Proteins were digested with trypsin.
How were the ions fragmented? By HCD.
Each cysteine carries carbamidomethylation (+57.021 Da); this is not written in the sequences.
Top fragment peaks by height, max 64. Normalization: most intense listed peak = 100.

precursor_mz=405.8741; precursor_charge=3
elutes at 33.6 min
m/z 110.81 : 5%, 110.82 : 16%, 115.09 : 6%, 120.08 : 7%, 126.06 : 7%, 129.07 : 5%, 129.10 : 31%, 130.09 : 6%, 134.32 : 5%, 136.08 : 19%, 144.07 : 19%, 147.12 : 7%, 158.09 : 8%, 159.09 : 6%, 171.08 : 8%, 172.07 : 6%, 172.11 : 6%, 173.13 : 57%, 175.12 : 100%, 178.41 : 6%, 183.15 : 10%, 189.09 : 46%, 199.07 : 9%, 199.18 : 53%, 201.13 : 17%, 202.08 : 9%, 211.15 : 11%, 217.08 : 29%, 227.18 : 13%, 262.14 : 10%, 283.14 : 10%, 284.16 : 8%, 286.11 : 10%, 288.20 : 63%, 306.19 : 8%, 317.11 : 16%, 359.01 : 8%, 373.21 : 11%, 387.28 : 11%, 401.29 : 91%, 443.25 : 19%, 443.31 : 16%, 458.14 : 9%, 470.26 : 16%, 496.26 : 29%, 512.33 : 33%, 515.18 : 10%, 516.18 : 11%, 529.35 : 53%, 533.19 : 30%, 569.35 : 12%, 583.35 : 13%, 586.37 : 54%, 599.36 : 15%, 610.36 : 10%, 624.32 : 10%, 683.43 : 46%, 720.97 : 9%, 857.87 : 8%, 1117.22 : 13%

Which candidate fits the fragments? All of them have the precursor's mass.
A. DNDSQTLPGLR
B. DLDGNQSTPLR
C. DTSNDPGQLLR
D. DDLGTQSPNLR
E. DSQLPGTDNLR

Option C.

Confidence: very strong
Ion assignments:
158.09	y1-NH3
175.12	y1
189.09	a2
199.07	b2-H2O
199.18	int. LL-CO
202.08	int. SN
217.08	b2
227.18	int. LL
283.14	int. PGQ
286.11	b3-H2O
288.20	y2
317.11	int. SND
401.29	y3
512.33	y4-NH3
515.18	b5-H2O
529.35	y4
533.19	b5
569.35	y5-NH3
586.37	y5
683.43	y6